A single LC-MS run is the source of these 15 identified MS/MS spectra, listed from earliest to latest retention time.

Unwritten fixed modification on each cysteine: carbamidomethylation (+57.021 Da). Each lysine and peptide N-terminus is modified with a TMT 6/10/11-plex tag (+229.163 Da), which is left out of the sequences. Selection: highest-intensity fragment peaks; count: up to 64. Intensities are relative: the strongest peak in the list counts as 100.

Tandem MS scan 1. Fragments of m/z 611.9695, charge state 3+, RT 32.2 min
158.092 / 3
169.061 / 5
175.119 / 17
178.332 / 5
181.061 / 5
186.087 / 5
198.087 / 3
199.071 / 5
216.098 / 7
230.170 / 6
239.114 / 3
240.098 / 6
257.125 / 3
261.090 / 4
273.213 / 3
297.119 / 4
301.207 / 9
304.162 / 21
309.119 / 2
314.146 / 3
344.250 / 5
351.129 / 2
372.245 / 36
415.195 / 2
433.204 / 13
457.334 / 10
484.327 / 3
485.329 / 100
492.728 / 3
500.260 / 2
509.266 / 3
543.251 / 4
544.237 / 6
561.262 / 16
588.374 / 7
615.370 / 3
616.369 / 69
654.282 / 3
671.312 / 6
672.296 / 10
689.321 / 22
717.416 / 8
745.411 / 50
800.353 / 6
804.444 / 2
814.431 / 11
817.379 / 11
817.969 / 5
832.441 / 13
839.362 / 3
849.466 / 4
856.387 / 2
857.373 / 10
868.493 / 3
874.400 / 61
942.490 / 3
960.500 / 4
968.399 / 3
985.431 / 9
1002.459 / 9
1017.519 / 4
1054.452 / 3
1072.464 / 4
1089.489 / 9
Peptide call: AALMESQGQQQEER
Confidence: 99%
Formula: C71[13C]4H125N22[15N]O28S; Theoretical neutral mass: 1832.8890 Da; Precursor mass error: -1.3 ppm; Species: Homo sapiens; Order taken from the database: none
Assigned peaks: 158.092 [y1-NH3], 175.119 [y1], 186.087 [QG internal], 198.087 [SQ-H2O internal], 216.098 [SQ internal], 230.170 [intact tag], 257.125 [QQ internal], 261.090 [ME internal], 273.213 [a1], 301.207 [b1], 304.162 [y2], 314.146 [QGQ internal], 344.250 [a2], 372.245 [b2], 415.195 [y3-H2O], 433.204 [y3], 457.334 [a3], 485.329 [b3], 492.728 [y8-H2O^2], 543.251 [y4-H2O], 544.237 [y4-NH3], 561.262 [y4], 588.374 [a4], 616.369 [b4], 671.312 [y5-H2O], 672.296 [y5-NH3], 689.321 [y5], 717.416 [a5], 745.411 [b5], 800.353 [y6-NH3], 804.444 [a6], 814.431 [b6-H2O], 817.379 [y6], 832.441 [b6], 856.387 [y7-H2O], 857.373 [y7-NH3], 874.400 [y7], 942.490 [b7-H2O], 960.500 [b7], 985.431 [y8-NH3], 1002.459 [y8], 1017.519 [b8], 1072.464 [y9-NH3], 1089.489 [y9]

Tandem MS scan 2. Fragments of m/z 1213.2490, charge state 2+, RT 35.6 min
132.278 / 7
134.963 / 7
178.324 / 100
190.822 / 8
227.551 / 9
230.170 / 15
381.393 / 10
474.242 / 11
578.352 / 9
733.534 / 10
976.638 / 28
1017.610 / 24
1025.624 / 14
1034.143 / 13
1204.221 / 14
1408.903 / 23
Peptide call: EDSVKPGAHLTVKK
Confidence: 90%
Formula: C98[13C]16H193N23[15N]4O29; Theoretical neutral mass: 2424.4876 Da; Precursor mass error: -1.7 ppm; Species: Homo sapiens; Order taken from the database: S3-K5, P6-V12
Assigned peaks: 230.170 [intact tag], 474.242 [b2], 733.534 [y2], 976.638 [y12^2], 1017.610 [b5], 1025.624 [b13^2], 1034.143 [y13^2], 1408.903 [y9]

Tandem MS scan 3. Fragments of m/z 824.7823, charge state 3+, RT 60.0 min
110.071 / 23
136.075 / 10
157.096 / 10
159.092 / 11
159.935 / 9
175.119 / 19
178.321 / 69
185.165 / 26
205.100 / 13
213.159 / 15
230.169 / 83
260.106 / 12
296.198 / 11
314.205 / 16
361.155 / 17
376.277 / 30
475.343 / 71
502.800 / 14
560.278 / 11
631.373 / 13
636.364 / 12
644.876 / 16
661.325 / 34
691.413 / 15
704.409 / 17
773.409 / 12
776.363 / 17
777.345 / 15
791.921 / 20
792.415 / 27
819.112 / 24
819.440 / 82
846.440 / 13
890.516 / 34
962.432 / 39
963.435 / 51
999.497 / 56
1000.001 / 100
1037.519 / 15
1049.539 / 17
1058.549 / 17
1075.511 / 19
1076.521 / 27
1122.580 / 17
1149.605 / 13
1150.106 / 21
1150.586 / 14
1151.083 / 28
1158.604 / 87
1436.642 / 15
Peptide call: GMKDRLEFWCTDVK
Confidence: 90%
Formula: C102[13C]12H181N24[15N]3O29S2; Theoretical neutral mass: 2471.3274 Da; Precursor mass error: -0.9 ppm; Species: Homo sapiens; Order taken from the database: G1-D4, R5-E7, W9-C10, T11-D12
Assigned peaks: 159.092 [imm W], 230.169 [intact tag], 376.277 [y1], 475.343 [y2], 636.364 [b7-NH3^2], 644.876 [b7^2], 691.413 [y4], 791.921 [y10^2], 819.112 [prec-NH3^3], 890.516 [b4], 999.497 [b12^2], 1000.001 [b12^2 13C], 1037.519 [y6]

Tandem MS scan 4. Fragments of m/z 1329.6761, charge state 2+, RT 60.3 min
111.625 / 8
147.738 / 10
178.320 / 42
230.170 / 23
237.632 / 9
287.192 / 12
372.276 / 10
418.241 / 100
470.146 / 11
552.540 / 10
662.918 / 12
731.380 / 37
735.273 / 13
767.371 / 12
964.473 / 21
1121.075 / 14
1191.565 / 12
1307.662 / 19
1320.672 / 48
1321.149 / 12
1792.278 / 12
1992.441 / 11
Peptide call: GLSEDTTEETLKESFDGSVR
Confidence: 90%
Formula: C107[13C]8H186N26[15N]2O43; Theoretical neutral mass: 2657.3438 Da; Precursor mass error: -2.3 ppm; Species: Homo sapiens; Order taken from the database: L2-D5, T6-E9, T10-E13, S14-D16, G17-R20
Assigned peaks: 230.170 [intact tag], 287.192 [b1], 372.276 [a2], 418.241 [y4], 731.380 [b5], 767.371 [y7], 1121.075 [b16^2], 1191.565 [b9], 1320.672 [prec-H2O^2]

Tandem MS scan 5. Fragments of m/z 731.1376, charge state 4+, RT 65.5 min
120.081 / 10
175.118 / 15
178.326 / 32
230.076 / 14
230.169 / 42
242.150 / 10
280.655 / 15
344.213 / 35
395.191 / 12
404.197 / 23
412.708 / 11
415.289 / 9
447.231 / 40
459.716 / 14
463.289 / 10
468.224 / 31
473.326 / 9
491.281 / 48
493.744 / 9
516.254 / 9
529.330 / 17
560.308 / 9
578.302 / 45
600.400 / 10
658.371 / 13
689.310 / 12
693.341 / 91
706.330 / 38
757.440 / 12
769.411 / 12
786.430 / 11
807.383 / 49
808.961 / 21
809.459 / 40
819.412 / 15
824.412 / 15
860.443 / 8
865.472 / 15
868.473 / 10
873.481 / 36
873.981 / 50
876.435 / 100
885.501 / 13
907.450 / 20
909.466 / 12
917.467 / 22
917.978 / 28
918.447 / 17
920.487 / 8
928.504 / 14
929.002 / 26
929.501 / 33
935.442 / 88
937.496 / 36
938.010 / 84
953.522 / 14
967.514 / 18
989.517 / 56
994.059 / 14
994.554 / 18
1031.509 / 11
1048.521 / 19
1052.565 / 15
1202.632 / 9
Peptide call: NFSDNQLQEGKNVIGLQMGTNR
Confidence: 99%
Formula: C118[13C]8H207N35[15N]2O40S; Theoretical neutral mass: 2920.5231 Da; Precursor mass error: -0.6 ppm; Species: Homo sapiens; Order taken from the database: S3-D4, G10-K11, Q17-M18, G19-N21
Assigned peaks: 120.081 [imm F], 175.118 [y1], 230.076 [DN internal], 230.169 [intact tag], 242.150 [QL internal], 344.213 [b1], 415.289 [GK internal], 447.231 [y4], 463.289 [a2], 491.281 [b2], 529.330 [GKN internal], 560.308 [b3-H2O], 658.371 [EGKN internal], 689.310 [y6-NH3], 693.341 [b4], 706.330 [y6], 807.383 [b5], 808.961 [y13^2], 809.459 [y13^2 13C], 819.412 [y7], 873.481 [y14^2], 873.981 [y14^2 13C], 876.435 [y8], 907.450 [a6], 917.467 [b12^2], 928.504 [y15-H2O^2], 929.002 [y15-NH3^2], 929.501 [y15-NH3^2 13C], 935.442 [b6], 989.517 [y9], 994.059 [y16^2], 994.554 [y16^2 13C], 1031.509 [b7-NH3], 1048.521 [b7], 1202.632 [y11]

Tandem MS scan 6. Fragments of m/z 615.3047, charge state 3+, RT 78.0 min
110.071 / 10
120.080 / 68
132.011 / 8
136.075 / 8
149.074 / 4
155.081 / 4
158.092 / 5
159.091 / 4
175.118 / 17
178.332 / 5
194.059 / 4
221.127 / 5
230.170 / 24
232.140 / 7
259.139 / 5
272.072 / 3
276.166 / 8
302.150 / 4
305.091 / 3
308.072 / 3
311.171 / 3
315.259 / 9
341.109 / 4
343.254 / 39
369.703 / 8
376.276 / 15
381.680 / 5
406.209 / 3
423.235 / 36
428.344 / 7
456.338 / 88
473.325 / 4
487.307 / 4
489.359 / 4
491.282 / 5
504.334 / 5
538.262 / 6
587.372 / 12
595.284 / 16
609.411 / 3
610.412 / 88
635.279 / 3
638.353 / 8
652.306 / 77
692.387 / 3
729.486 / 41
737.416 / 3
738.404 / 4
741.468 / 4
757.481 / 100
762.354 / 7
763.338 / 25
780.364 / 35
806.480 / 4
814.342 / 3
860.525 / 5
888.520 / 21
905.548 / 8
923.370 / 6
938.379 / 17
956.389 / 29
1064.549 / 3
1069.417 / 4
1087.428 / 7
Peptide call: IIPGFM(ox)CQGGDFTR
Confidence: 99%
Formula: C78[13C]4H127N20[15N]O23S2; Theoretical neutral mass: 1842.8960 Da; Precursor mass error: -2.0 ppm; Order taken from the database: P3-G4, M6-C7
Assigned peaks: 120.080 [imm F], 155.081 [PG internal], 158.092 [y1-NH3], 175.118 [y1], 230.170 [intact tag], 259.139 [y2-NH3], 276.166 [y2], 302.150 [PGF internal], 308.072 [M(ox)C internal], 315.259 [a1], 343.254 [b1], 381.680 [y7-H2O^2], 406.209 [y3-NH3], 423.235 [y3], 428.344 [a2], 456.338 [b2], 538.262 [y4], 595.284 [y5], 610.412 [b4], 635.279 [y6-NH3], 652.306 [y6], 729.486 [a5], 757.481 [b5], 762.354 [y7-H2O], 763.338 [y7-NH3], 780.364 [y7], 923.370 [y8-NH3], 1064.549 [b7], 1069.417 [y9-H2O], 1087.428 [y9]

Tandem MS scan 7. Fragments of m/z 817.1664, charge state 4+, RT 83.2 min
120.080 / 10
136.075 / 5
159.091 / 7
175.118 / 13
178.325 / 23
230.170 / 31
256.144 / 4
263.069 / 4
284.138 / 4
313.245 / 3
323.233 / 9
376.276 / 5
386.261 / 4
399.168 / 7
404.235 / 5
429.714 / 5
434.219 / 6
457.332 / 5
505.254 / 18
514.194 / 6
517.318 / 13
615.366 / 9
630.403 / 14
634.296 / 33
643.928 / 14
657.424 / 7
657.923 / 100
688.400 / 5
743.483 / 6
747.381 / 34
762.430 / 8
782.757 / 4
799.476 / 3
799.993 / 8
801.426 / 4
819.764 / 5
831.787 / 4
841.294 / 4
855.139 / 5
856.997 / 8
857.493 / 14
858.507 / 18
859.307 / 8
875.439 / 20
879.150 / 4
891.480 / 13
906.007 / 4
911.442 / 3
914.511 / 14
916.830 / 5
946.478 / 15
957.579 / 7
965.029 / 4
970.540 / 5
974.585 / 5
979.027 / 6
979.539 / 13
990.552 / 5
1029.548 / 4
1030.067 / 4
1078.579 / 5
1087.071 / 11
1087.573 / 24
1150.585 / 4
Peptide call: SSILLDVKPWDDETDM(ox)AQLEACVR
Confidence: 99%
Formula: C135[13C]8H231N33[15N]2O47S2; Theoretical neutral mass: 3264.6412 Da; Precursor mass error: -1.4 ppm; Species: Homo sapiens; Order taken from the database: S1-S2, P9-W10, C22-V23
Assigned peaks: 159.091 [imm W], 175.118 [y1], 230.170 [intact tag], 256.144 [PW-CO internal], 263.069 [DM(ox) internal], 284.138 [PW internal], 399.168 [PWD internal], 404.235 [b2], 429.714 [y7-NH3^2], 434.219 [y3], 457.332 [VK internal], 505.254 [y4], 514.194 [PWDD internal], 517.318 [b3], 630.403 [b4], 634.296 [y5], 657.923 [b8^2], 743.483 [b5], 747.381 [y6], 799.476 [b10^2], 856.997 [b11^2], 857.493 [b11^2 13C], 858.507 [b6], 875.439 [y7], 906.007 [b12-NH3^2], 914.511 [b12^2], 946.478 [y8], 957.579 [b7], 970.540 [b13-NH3^2], 979.027 [b13^2], 1029.548 [b14^2], 1078.579 [b15-NH3^2], 1087.071 [b15^2], 1087.573 [b15^2 13C]

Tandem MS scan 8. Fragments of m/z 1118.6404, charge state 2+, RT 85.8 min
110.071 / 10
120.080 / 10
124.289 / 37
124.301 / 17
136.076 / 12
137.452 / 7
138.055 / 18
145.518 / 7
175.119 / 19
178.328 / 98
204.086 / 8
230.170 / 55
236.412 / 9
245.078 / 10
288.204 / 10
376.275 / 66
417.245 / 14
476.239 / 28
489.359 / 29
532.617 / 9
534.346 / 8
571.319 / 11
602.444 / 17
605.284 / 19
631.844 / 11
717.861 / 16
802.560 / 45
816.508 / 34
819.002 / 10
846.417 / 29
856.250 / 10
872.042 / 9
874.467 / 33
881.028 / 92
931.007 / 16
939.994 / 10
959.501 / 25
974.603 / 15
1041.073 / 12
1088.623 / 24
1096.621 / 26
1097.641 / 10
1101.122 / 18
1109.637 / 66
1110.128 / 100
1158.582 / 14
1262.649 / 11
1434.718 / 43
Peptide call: MDELQLFRGDTVLLK
Confidence: 99%
Formula: C95[13C]8H172N22[15N]2O28S; Theoretical neutral mass: 2235.2703 Da; Precursor mass error: -1.8 ppm; Species: Homo sapiens; Order taken from the database: M1-D2, L4-Q5, F7-R8, G9-D10, T11-V12
Assigned peaks: 120.080 [imm F], 230.170 [intact tag], 245.078 [DE internal], 376.275 [y1], 476.239 [b2], 489.359 [y2], 602.444 [y3], 605.284 [b3], 631.844 [b8^2], 717.861 [b10^2], 802.560 [y5], 816.508 [y12^2], 846.417 [b5], 874.467 [b13^2], 881.028 [y13^2], 931.007 [b14^2], 959.501 [b6], 974.603 [y7], 1109.637 [prec-H2O^2], 1110.128 [prec-NH3^2], 1434.718 [b10]

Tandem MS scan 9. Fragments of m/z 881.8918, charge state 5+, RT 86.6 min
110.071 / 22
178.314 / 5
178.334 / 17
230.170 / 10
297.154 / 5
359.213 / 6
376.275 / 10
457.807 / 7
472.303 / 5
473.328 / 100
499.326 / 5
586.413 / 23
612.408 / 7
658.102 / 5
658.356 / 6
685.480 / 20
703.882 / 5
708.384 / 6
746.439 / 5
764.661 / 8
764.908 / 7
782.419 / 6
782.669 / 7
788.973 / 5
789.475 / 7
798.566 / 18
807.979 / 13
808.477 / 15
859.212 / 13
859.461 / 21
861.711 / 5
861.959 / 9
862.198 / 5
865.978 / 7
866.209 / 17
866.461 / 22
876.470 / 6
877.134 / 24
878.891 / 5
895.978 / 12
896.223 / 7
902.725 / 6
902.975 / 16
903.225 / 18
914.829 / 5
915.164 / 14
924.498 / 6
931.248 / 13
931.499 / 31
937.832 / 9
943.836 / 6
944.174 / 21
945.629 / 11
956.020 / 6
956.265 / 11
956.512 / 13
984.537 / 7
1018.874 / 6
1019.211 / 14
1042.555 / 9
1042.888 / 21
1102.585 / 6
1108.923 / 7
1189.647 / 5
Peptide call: EIPAKIIFEDDRCLAFHDISPQAPTHFLVIPK
Confidence: 99%
Formula: C196[13C]12H325N46[15N]3O53S; Theoretical neutral mass: 4404.4277 Da; Precursor mass error: -1.1 ppm; Species: Homo sapiens; Order taken from the database: I2-K5, F8-D10, D11-D18, P21-Q22, P24-H26
Assigned peaks: 110.071 [imm H], 230.170 [intact tag], 297.154 [PQA internal], 359.213 [b1], 376.275 [y1], 473.328 [y2], 499.326 [b5^2], 586.413 [y3], 612.408 [b7^2], 685.480 [y4], 788.973 [y12^2], 789.475 [y12^2 13C], 798.566 [y5], 807.979 [b10^2], 808.477 [b10^2 13C], 877.134 [b18^3], 914.829 [b19^3], 915.164 [b19^3 13C], 943.836 [b20^3], 944.174 [b20^3 13C], 945.629 [y6], 1018.874 [b22^3], 1019.211 [b22^3 13C], 1042.555 [b23^3], 1042.888 [b23^3 13C]

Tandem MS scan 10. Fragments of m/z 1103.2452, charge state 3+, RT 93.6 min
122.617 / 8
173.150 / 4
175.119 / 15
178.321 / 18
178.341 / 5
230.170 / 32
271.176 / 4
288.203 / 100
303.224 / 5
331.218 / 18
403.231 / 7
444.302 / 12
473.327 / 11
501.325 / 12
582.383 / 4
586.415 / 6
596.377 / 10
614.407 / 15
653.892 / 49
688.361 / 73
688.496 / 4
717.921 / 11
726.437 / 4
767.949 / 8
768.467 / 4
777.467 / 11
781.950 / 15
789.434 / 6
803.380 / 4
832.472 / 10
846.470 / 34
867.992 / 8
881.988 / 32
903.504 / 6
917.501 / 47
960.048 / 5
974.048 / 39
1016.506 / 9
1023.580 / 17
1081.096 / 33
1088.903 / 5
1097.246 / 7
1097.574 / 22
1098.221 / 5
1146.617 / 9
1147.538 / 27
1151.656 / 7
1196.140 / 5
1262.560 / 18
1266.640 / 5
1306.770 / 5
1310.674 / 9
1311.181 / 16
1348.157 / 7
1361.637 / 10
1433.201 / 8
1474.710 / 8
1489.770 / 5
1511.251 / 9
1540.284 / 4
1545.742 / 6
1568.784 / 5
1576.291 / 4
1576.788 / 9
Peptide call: TLGLYGKDQQEAALVDMVNDGVEDLR
Confidence: 99%
Formula: C137[13C]8H237N35[15N]2O48S; Theoretical neutral mass: 3306.7172 Da; Precursor mass error: -1.0 ppm; Species: Homo sapiens; Order taken from the database: G6-K7, G21-E23
Assigned peaks: 175.119 [y1], 230.170 [intact tag], 271.176 [y2-NH3], 288.203 [y2], 303.224 [a1], 331.218 [b1], 403.231 [y3], 444.302 [b2], 473.327 [a3], 501.325 [b3], 586.415 [a4], 596.377 [b7^2], 614.407 [b4], 653.892 [b8^2], 688.361 [y6], 717.921 [b9^2], 777.467 [b5], 781.950 [b10^2], 803.380 [y7], 846.470 [b11^2], 881.988 [b12^2], 917.501 [b13^2], 974.048 [b14^2], 1016.506 [y9], 1023.580 [b15^2], 1081.096 [b16^2], 1097.246 [prec-H2O^3], 1097.574 [prec-NH3^3], 1146.617 [b17^2], 1147.538 [y10], 1196.140 [b18^2], 1262.560 [y11], 1306.770 [b8], 1310.674 [b20^2], 1311.181 [b20^2 13C], 1361.637 [y12], 1474.710 [y13], 1545.742 [y14]

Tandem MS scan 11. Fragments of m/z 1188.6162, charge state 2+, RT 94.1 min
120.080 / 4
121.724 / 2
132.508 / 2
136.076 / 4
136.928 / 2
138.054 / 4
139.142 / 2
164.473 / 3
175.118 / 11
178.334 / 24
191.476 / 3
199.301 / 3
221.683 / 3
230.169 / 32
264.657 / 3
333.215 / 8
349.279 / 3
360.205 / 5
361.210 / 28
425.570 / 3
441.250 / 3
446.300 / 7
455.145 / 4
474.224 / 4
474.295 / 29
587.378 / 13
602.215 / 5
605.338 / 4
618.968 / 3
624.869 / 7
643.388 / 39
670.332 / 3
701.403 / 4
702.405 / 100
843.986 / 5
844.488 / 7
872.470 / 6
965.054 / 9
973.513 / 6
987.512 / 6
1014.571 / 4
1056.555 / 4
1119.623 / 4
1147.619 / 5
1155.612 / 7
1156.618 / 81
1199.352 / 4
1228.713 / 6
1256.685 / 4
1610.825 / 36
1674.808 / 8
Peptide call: MLLDPMGGIVM(ox)TNDGNAILR
Confidence: 95%
Formula: C98[13C]4H175N26[15N]O31S3; Theoretical neutral mass: 2375.2214 Da; Precursor mass error: -1.5 ppm; Species: Homo sapiens; Order taken from the database: P5-G7, G8-V10, N13-D14, G15-L19
Assigned peaks: 175.118 [y1], 230.169 [intact tag], 333.215 [a1], 361.210 [b1], 446.300 [a2], 474.295 [b2], 587.378 [b3], 643.388 [y6], 702.405 [b4], 872.470 [y8], 973.513 [y9], 987.512 [b7], 1155.612 [y11-CH4SO], 1156.618 [prec-CH4SO^2], 1256.685 [b10], 1610.825 [y16-CH4SO], 1674.808 [y16]

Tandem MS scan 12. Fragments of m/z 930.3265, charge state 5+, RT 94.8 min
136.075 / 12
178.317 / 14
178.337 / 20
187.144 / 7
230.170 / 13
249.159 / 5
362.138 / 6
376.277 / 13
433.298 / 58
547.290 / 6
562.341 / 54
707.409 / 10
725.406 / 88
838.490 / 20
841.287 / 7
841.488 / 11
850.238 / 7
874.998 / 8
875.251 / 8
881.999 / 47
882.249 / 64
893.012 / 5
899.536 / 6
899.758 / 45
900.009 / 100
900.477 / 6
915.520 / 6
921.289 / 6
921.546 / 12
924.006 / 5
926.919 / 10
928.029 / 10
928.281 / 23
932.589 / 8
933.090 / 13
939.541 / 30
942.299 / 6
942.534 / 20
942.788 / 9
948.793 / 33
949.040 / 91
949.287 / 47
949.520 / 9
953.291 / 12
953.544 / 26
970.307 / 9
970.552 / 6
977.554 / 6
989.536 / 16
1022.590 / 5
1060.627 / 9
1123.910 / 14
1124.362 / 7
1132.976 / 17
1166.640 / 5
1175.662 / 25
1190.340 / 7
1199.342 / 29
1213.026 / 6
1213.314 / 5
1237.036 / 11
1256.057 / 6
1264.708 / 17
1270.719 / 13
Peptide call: TTDLLTDWEKTKPVTGNLRPEEALQALTIYEGK
Confidence: 90%
Formula: C198[13C]16H348N46[15N]4O63; Theoretical neutral mass: 4646.5982 Da; Precursor mass error: -0.5 ppm; Species: Homo sapiens; Order taken from the database: T1-D3, L4-D7, W8-K12, P13-V14, T15-L24
Assigned peaks: 136.075 [imm Y], 230.170 [intact tag], 376.277 [y1], 433.298 [y2], 547.290 [b3], 562.341 [y3], 707.409 [b12^3], 725.406 [y4], 838.490 [y5], 926.919 [prec-NH3^5], 939.541 [y6], 989.536 [b7], 1060.627 [b12^2], 1132.976 [b24^3], 1166.640 [y19^2], 1175.662 [b25^3], 1199.342 [b26^3], 1237.036 [b27^3], 1264.708 [y21^2], 1270.719 [b28^3]

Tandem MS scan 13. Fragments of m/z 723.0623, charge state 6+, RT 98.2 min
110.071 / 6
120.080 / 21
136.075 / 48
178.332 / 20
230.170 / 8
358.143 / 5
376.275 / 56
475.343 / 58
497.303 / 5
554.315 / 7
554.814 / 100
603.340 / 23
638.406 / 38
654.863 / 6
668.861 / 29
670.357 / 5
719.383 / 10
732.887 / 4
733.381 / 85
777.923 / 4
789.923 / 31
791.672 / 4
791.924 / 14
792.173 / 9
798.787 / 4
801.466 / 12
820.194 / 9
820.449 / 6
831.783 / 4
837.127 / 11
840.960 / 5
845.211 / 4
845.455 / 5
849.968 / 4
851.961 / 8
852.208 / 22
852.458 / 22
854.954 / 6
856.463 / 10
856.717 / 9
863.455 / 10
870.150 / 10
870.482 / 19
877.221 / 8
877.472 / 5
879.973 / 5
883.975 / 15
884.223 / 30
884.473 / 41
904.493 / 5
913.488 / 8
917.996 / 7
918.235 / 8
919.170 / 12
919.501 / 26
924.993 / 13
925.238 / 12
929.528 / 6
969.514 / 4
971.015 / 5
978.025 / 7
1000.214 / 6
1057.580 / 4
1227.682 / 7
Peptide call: KFMQDPMEIFVDDETKLTLHGLQQYYVK
Confidence: 99%
Formula: C188[13C]16H318N40[15N]4O54S2; Theoretical neutral mass: 4332.3350 Da; Precursor mass error: -1.1 ppm; Species: Homo sapiens; Order taken from the database: K1-Q4, D13-H20, G21-L22
Assigned peaks: 110.071 [imm H], 120.080 [imm F], 136.075 [imm Y], 230.170 [intact tag], 358.143 [PME internal], 376.275 [y1], 475.343 [y2], 497.303 [b4^2], 554.814 [b5^2], 603.340 [b6^2], 638.406 [y3], 668.861 [b7^2], 733.381 [b8^2], 789.923 [b9^2], 798.787 [y16^3], 801.466 [y4], 837.127 [y17^3], 863.455 [b10^2], 870.150 [y18^3], 870.482 [y18^3 13C], 929.528 [y5], 1057.580 [y6], 1227.682 [y8]

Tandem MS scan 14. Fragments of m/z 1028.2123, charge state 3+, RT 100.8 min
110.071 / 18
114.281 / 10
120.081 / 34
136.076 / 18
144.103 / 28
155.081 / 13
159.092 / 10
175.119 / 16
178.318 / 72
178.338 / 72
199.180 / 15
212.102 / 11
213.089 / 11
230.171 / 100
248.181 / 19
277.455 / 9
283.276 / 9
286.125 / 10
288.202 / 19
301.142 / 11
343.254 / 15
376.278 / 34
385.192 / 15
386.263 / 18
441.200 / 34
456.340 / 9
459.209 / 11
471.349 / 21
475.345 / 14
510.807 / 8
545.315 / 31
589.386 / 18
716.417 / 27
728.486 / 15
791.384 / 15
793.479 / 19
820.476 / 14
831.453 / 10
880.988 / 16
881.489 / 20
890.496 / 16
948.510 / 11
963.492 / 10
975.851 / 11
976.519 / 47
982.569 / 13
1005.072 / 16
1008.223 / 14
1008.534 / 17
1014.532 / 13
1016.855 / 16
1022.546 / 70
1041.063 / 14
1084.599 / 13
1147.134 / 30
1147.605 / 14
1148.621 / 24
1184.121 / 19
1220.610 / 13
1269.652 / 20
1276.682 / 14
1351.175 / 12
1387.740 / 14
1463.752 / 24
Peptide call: SLDMDSIIAEVKAQYEDIANRSR
Confidence: 90%
Formula: C126[13C]8H222N34[15N]2O44S; Theoretical neutral mass: 3081.6170 Da; Precursor mass error: -0.6 ppm; Species: Homo sapiens; Order taken from the database: S1-D3, M4-D5, S6-K12, A13-E16, I18-S22
Assigned peaks: 136.076 [imm Y], 175.119 [y1], 230.171 [intact tag], 545.315 [b3], 716.417 [y6], 791.384 [b5], 831.453 [y7], 880.988 [b12^2], 881.489 [y13-NH3^2], 1022.546 [prec-NH3^3], 1184.121 [b17^2], 1269.652 [y20^2]

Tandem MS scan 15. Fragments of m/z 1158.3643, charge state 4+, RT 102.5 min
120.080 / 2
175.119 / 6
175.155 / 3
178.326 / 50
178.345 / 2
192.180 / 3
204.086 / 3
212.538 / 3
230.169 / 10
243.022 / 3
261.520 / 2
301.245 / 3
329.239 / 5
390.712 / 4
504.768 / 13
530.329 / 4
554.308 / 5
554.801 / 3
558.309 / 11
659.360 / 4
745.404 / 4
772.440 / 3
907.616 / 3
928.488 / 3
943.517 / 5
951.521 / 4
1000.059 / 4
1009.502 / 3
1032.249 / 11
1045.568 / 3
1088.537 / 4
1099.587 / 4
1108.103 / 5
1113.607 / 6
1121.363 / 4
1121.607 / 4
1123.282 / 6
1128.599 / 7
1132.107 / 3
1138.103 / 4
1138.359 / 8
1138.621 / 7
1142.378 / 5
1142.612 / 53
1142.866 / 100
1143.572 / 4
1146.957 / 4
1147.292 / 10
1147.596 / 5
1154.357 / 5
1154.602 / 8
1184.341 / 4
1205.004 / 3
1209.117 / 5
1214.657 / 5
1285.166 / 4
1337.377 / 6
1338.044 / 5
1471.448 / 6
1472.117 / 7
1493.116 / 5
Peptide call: VNDTIQIDLETGKITDFIKFDTGNLCM(ox)VTGGANLGR
Confidence: 90%
Formula: C193[13C]12H336N49[15N]3O64S2; Theoretical neutral mass: 4629.4391 Da; Precursor mass error: -2.4 ppm; Species: Homo sapiens; Order taken from the database: N2-D3, Q6-D8, L9-K13, T15-D16, F17-D21, T22-V28, T29-G35
Assigned peaks: 120.080 [imm F], 175.119 [y1], 230.169 [intact tag], 301.245 [a1], 329.239 [b1], 558.309 [b3], 659.360 [b4], 745.404 [y8], 772.440 [b5], 943.517 [b13^2], 1000.059 [b14^2], 1032.249 [b21^3], 1099.587 [b16-NH3^2], 1108.103 [b16^2], 1128.599 [b8]

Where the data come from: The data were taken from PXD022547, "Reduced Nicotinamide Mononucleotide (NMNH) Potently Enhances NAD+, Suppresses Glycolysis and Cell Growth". The origin of the sample is Homo sapiens. Conditions of this sample: material: cultured cells. The sample was digested using trypsin. The peptide ions were fragmented by HCD; the mass spectrometer was Orbitrap Fusion Lumos.